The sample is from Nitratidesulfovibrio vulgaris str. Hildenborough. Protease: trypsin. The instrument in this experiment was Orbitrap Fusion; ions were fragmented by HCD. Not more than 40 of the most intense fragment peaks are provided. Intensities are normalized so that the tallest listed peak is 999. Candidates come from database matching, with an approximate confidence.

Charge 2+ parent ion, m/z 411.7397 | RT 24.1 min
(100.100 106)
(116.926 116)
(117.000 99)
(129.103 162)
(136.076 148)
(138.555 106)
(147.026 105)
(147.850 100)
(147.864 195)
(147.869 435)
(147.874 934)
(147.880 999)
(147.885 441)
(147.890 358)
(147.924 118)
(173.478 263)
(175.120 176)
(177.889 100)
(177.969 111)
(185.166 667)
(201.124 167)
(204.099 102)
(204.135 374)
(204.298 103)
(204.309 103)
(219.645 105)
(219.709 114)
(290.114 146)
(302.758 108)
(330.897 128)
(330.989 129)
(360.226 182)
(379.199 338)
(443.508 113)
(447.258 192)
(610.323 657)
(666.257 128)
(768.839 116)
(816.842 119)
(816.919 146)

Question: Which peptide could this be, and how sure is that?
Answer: IVYSGVGK
Match confidence: 99%
Competing matches: nothing close

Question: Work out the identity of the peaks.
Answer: y1-H2O 129.103; imm Y 136.076; a2 185.166; y2 204.135; y4 360.226; y5 447.258; y6 610.323

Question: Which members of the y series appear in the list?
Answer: y2, y4, y5 and y6.

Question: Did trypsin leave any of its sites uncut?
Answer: None.

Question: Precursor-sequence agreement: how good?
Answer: The computed m/z is 411.7396; the error is therefore +0.2 ppm.